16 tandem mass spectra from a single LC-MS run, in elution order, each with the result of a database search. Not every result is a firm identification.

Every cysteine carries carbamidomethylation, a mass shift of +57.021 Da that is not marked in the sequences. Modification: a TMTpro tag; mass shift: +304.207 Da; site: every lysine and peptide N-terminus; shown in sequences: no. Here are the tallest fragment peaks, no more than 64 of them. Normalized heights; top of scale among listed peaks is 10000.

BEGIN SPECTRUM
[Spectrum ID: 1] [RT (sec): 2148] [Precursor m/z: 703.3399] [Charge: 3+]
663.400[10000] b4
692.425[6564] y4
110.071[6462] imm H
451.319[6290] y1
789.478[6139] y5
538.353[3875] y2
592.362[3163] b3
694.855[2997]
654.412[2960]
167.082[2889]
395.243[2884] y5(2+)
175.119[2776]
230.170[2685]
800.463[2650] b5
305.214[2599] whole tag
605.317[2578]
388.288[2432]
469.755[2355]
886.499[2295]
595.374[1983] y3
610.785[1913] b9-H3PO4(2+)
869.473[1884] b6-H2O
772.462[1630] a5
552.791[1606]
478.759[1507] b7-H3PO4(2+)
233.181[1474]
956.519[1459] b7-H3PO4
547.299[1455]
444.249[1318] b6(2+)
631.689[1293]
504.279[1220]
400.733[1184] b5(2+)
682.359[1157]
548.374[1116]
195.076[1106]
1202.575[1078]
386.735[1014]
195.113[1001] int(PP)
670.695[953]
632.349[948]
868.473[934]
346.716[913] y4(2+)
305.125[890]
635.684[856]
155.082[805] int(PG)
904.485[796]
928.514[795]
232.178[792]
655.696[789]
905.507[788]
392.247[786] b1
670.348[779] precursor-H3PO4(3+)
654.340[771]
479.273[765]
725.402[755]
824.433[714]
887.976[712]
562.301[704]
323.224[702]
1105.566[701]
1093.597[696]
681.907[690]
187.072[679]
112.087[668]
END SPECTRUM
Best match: SSIAHSS(ph)PS(ph)PPGSK as its M+1 isotope
Certainty: high
Next best: SSIAHS(ph)SPS(ph)PPGSK as its M+1 isotope, very low

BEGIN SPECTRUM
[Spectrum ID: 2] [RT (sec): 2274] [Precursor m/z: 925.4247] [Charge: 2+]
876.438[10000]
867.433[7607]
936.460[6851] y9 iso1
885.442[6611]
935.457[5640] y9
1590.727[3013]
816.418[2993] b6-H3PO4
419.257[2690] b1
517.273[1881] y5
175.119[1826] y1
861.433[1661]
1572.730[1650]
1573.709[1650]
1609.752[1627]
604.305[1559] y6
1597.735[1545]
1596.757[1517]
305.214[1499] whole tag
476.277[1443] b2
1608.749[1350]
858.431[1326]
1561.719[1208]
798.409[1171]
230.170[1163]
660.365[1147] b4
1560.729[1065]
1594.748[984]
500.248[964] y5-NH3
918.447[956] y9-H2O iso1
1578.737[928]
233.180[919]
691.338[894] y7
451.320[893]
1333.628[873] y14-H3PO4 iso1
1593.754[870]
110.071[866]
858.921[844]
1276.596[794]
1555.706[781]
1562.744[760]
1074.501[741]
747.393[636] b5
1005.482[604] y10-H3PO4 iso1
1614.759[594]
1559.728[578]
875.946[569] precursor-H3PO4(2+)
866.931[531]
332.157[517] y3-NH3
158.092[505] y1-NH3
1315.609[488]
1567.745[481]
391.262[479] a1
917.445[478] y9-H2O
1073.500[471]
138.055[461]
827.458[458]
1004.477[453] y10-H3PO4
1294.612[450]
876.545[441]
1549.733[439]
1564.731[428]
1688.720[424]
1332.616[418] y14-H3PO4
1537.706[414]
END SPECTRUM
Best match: NGPSSS(ph)PFSSPASSR as its M+1 isotope
Certainty: very high

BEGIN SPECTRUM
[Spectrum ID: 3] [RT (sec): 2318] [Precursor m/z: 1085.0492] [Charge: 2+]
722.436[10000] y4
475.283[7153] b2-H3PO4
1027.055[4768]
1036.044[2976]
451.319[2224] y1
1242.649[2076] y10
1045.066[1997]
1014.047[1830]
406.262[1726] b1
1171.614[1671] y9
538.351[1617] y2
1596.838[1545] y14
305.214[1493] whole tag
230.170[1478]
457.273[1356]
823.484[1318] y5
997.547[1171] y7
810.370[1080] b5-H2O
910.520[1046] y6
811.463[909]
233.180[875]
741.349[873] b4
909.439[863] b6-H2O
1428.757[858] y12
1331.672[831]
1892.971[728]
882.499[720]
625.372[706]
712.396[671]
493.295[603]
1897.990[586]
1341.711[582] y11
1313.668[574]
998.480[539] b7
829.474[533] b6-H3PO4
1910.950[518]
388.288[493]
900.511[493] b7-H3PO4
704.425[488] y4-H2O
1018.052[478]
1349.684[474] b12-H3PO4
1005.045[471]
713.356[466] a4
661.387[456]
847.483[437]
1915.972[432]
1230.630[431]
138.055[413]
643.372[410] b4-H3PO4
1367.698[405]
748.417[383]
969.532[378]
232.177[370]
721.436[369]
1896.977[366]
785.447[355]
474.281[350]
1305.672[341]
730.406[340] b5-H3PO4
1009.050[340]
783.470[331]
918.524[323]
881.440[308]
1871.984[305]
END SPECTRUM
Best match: TS(ph)PASVASSSSTPSSK
Certainty: very high

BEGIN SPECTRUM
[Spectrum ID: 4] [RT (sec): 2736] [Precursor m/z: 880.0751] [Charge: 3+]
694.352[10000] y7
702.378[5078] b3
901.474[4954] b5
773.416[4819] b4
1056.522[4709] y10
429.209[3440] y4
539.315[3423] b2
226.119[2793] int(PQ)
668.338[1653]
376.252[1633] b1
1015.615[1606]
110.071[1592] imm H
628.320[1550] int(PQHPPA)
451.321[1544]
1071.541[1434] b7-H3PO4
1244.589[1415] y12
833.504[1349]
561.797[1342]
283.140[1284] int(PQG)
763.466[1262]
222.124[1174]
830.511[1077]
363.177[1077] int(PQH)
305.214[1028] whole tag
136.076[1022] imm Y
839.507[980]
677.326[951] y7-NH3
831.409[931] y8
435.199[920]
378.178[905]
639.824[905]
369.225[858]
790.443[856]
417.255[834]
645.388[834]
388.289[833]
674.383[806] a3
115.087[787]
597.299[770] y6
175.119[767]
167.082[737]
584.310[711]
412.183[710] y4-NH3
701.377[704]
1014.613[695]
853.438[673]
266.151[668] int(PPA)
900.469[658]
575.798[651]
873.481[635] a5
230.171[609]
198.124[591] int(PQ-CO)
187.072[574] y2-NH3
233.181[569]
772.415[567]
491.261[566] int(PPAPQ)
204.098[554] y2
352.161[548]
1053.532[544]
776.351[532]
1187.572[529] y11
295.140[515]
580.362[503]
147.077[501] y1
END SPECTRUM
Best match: AYYAQTS(ph)PQGMPQHPPAPQGQ
Certainty: high
Next best: AYYAQT(ph)SPQGMPQHPPAPQGQ, very low

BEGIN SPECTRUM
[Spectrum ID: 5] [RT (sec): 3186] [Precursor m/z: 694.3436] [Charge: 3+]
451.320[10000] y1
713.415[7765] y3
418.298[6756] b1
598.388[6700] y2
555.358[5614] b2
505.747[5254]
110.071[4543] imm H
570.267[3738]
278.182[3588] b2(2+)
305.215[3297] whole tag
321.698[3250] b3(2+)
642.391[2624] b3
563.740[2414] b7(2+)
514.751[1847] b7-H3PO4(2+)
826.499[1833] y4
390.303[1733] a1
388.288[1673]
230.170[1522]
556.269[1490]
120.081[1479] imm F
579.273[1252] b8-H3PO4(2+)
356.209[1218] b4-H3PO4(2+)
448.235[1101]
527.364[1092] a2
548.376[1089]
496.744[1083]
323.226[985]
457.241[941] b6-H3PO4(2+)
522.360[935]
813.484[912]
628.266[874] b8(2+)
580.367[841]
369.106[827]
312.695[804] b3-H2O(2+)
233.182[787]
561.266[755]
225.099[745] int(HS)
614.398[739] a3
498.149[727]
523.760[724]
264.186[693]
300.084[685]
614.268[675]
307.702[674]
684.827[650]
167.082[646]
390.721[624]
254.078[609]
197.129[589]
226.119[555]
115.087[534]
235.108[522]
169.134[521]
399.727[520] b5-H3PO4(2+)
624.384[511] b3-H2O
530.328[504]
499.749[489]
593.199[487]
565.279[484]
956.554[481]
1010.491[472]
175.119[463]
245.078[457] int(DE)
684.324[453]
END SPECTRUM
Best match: IHSS(ph)SDDEIDFK
Certainty: high

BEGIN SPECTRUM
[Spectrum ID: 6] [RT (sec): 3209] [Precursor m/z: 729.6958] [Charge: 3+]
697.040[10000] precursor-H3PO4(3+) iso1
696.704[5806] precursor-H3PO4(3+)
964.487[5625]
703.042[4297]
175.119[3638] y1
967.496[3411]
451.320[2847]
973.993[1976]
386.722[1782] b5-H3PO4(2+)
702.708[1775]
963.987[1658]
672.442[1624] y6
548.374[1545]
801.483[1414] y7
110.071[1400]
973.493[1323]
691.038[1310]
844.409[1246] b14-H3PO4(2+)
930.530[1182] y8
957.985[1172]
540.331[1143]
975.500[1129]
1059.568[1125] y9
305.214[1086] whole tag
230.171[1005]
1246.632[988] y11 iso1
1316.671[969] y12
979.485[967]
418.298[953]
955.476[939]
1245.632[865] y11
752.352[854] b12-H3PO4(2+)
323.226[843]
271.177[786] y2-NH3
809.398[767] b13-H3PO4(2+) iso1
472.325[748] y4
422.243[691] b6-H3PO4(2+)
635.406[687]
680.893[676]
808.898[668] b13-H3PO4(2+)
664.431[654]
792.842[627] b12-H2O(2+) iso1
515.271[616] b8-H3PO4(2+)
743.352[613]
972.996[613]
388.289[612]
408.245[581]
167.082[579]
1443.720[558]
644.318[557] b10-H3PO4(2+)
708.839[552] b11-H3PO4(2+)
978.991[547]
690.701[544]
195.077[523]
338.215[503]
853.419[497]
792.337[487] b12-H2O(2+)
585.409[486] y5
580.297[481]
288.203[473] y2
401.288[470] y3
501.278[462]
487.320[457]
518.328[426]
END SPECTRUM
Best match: QGRGS(ph)AGEEEESLAILR as its M+1 isotope
Certainty: very high

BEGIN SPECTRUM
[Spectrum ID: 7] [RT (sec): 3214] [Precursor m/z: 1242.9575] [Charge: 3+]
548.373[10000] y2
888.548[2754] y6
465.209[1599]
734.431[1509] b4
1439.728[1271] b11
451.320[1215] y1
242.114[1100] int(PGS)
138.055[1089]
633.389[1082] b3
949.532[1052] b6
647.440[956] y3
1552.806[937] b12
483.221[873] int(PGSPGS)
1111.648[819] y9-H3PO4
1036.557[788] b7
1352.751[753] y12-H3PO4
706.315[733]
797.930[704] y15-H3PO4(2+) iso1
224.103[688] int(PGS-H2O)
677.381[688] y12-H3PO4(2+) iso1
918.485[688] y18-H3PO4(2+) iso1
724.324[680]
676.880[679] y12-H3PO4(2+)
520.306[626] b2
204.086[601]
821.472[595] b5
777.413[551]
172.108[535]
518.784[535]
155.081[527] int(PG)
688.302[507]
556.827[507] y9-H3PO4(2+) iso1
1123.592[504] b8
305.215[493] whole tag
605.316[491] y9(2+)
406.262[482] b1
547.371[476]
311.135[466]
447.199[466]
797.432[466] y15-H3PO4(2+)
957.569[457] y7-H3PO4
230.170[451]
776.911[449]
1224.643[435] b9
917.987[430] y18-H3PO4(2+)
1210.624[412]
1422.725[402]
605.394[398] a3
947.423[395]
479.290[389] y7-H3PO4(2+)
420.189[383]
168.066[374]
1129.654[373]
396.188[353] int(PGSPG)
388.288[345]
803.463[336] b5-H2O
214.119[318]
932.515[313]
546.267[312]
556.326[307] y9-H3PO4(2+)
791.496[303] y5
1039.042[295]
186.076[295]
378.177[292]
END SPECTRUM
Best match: TNLTSQSSTTNLPGSPGSPGSPGSPGS(ph)PGSVPK as its M+1 isotope
Certainty: very high

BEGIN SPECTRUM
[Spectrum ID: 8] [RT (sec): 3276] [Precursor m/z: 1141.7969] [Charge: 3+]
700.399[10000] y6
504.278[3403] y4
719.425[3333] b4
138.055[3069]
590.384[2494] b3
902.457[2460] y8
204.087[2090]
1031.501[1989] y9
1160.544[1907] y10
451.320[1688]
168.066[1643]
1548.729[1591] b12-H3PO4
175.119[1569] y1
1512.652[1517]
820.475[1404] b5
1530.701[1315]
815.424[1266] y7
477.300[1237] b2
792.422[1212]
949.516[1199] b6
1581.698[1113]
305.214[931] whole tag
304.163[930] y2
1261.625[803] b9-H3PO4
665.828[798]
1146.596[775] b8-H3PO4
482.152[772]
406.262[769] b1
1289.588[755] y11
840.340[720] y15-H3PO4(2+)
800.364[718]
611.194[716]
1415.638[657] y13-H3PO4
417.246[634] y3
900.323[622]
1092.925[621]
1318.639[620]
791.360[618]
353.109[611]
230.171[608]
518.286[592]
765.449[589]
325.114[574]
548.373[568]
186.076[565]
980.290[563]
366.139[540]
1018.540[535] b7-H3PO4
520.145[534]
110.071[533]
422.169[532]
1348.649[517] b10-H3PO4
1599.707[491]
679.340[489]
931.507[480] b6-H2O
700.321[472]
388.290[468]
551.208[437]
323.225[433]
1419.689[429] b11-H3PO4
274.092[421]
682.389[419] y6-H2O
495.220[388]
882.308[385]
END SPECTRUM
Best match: TALETES(ph)QDSAEPS(ph)GS(ph)EEESDPVSLER
Certainty: moderate
Next best: TALETESQDS(ph)AEPS(ph)GS(ph)EEESDPVSLER, very low

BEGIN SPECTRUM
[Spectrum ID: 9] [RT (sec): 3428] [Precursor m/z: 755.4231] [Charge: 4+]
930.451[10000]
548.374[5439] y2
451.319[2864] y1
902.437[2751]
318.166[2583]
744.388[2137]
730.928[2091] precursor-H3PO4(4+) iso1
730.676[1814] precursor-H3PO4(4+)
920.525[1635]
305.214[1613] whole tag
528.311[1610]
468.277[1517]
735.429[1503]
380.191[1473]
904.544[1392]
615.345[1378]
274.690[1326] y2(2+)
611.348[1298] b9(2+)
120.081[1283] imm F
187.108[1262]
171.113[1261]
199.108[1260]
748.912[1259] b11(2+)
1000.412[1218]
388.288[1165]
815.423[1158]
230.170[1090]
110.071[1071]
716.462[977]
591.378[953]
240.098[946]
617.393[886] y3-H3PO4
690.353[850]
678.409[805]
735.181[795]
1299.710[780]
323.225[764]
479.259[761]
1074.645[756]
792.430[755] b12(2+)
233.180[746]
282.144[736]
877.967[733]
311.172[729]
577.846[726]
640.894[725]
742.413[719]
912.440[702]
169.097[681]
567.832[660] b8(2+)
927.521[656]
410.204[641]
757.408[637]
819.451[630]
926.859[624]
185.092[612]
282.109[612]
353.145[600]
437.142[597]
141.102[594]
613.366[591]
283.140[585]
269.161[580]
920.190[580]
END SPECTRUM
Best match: SRPFTVAASFQSTSVKS(ph)PK as its M+1 isotope
Certainty: moderate

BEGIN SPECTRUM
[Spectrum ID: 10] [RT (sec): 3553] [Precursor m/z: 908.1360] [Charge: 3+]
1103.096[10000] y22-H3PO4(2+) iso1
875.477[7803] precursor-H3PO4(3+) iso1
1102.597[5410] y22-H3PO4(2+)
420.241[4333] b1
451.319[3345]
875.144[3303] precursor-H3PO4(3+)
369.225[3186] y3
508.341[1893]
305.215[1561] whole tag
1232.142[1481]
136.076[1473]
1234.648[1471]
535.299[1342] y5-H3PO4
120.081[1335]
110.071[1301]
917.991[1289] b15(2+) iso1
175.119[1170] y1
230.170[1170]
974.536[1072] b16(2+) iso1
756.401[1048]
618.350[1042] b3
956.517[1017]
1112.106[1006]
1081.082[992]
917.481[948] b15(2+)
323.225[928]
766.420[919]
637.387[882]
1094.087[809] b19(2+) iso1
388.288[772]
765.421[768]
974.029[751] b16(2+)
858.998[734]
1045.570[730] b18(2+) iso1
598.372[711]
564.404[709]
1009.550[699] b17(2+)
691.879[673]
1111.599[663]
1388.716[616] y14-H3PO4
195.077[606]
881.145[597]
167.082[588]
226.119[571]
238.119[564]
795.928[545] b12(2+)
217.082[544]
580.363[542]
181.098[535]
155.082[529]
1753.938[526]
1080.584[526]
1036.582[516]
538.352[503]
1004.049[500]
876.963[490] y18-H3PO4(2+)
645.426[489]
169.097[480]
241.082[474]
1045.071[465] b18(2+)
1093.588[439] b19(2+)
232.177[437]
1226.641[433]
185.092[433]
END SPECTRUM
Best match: DPTPRPPGLPEEATALAAPS(ph)PPR as its M+1 isotope
Certainty: very high

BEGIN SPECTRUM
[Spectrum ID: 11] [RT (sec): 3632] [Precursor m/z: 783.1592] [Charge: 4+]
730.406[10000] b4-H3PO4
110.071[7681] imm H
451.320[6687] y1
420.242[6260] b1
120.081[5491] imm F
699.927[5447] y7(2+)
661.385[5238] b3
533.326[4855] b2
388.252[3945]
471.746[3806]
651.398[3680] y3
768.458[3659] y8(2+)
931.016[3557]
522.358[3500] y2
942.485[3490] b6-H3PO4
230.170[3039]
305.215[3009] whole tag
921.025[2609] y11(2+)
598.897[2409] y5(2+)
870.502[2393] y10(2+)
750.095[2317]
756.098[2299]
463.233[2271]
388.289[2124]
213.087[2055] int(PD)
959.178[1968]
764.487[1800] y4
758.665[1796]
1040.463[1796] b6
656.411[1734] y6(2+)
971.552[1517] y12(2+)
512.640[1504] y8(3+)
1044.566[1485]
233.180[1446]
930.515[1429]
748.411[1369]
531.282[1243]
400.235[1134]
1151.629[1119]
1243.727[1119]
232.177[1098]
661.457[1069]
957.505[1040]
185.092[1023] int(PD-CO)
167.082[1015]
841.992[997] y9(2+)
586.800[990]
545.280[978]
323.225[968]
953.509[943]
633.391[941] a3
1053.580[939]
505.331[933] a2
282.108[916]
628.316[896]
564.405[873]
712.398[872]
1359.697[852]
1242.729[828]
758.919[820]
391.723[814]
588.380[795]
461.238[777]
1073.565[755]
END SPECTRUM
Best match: DLQS(ph)PDFTTGFHSDKIEAK as its M+1 isotope
Certainty: very high

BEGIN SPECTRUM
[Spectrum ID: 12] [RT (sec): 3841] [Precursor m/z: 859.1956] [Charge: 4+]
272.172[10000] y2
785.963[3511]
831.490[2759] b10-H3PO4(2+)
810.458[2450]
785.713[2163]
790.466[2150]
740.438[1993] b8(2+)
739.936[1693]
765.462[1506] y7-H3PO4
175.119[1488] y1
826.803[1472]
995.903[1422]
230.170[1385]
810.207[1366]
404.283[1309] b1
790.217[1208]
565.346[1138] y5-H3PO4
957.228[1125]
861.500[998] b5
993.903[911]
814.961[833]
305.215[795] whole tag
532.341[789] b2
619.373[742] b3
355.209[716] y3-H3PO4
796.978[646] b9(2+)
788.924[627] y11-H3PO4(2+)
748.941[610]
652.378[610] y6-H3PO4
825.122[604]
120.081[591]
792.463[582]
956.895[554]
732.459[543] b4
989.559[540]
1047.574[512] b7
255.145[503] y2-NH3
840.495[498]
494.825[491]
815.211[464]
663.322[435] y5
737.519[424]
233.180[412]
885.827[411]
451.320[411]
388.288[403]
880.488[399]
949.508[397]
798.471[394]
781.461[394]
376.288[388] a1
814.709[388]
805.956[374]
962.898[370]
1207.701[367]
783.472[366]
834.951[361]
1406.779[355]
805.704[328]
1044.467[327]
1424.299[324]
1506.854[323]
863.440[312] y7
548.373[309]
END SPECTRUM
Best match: VQSLEGEKLS(ph)PKS(ph)DISPLT(ph)PR
Certainty: high

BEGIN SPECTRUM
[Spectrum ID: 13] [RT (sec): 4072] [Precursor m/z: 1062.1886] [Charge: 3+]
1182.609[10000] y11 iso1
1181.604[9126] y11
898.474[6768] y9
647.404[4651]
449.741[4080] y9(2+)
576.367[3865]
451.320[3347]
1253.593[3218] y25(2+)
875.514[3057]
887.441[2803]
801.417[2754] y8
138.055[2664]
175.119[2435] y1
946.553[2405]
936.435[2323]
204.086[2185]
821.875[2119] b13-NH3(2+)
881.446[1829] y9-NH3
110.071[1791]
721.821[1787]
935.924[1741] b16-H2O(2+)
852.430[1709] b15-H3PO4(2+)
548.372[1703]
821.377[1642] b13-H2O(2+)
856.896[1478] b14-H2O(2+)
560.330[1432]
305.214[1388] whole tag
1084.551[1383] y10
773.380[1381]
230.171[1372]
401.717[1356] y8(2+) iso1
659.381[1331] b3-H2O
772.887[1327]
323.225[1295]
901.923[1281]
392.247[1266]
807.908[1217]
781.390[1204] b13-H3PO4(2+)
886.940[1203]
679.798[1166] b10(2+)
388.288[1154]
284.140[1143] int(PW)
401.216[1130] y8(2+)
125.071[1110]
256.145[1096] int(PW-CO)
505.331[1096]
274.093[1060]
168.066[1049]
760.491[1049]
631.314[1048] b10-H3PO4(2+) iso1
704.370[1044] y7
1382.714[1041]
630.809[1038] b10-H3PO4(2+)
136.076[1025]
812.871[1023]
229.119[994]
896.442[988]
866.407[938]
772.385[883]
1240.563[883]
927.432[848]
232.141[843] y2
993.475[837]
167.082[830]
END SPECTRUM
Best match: RESGSGPS(ph)TDTLSAASLPWPPGSSQLGR as its M+2 isotope
Certainty: very low
Next best: RESGS(ph)GPSTDTLSAASLPWPPGSSQLGR as its M+2 isotope, very low; RES(ph)GSGPSTDTLSAASLPWPPGSSQLGR as its M+2 isotope, very low; RESGSGPST(ph)DTLSAASLPWPPGSSQLGR as its M+2 isotope, very low

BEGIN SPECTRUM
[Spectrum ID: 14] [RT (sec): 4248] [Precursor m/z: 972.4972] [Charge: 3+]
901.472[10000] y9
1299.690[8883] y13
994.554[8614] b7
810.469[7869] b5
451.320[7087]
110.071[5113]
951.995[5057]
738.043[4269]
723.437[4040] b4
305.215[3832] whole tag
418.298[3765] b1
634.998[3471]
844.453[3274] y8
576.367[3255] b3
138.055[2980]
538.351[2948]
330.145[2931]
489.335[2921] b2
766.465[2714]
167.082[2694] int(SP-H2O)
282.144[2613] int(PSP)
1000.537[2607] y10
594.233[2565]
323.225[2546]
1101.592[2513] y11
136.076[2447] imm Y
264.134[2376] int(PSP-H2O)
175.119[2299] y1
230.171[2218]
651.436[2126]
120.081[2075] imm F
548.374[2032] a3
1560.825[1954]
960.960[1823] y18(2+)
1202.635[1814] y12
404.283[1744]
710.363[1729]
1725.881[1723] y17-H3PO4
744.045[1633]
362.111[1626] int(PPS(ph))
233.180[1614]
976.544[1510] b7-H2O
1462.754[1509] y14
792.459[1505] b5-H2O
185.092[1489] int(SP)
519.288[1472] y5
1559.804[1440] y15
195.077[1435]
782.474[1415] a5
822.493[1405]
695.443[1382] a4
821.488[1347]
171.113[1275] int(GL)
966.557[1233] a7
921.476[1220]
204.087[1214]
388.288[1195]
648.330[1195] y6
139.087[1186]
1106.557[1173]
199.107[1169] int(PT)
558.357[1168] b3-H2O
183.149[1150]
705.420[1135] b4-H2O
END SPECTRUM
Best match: LASFSPSPPS(ph)PYPTTVGPVESSGLR as its M+1 isotope
Certainty: very high

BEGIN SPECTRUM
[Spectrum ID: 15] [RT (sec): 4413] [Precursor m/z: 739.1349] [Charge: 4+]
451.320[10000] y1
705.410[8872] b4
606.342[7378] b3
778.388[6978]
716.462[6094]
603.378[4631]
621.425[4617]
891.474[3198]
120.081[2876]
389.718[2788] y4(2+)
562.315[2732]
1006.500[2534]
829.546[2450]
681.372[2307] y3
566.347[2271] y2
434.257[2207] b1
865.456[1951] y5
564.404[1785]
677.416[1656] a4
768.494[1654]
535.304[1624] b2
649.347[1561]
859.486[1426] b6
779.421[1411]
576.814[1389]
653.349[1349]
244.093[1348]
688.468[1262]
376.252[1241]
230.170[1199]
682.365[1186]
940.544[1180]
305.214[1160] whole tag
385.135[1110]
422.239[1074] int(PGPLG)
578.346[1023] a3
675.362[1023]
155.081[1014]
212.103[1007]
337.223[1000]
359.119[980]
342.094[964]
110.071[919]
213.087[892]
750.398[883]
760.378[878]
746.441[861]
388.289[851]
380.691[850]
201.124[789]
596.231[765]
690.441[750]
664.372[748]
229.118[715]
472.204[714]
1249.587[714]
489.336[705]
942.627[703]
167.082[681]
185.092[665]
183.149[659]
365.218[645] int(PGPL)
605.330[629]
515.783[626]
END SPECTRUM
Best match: ETAVPGPLGIEDIS(ph)PNLSPDDK as its M+1 isotope
Certainty: high

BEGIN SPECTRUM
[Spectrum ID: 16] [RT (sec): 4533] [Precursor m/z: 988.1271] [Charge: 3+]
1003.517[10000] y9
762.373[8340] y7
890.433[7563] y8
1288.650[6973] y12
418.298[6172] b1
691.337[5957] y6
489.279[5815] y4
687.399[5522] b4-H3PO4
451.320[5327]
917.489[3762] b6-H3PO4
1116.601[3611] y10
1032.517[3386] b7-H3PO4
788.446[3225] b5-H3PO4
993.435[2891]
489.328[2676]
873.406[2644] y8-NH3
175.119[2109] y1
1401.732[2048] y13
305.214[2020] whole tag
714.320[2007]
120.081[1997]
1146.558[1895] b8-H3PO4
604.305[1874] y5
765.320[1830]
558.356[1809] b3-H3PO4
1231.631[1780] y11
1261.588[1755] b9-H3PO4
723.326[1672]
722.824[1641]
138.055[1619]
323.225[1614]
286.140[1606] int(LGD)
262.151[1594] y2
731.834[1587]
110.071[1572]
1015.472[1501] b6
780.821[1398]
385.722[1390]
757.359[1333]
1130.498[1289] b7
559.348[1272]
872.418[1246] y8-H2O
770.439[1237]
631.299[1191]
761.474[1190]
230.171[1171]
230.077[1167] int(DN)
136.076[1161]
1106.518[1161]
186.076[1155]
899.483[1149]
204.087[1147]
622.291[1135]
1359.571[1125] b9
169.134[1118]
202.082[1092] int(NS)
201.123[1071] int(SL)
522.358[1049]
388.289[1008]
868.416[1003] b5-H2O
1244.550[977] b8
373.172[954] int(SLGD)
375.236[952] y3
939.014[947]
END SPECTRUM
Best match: LAS(ph)ETEDNDNSLGDILQASDNLSR as its M+1 isotope
Certainty: very high

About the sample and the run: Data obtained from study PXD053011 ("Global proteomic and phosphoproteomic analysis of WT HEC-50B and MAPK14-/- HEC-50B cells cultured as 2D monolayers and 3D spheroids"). The sample originates from Homo sapiens. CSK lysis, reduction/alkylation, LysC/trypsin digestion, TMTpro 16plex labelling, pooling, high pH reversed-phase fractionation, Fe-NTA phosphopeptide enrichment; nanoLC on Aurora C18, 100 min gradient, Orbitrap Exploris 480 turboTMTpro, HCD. The sample: strain: HEC-50B; material: cells; time: 12 days culture; extract: phosphopeptides (Fe-NTA enrichment); mixed conditions: wild type and MAPK14 knockout, 2D monolayer and 3D spheroid; fraction: 1. Digestion protease: trypsin. Run on Orbitrap Exploris 480, fragmented with HCD.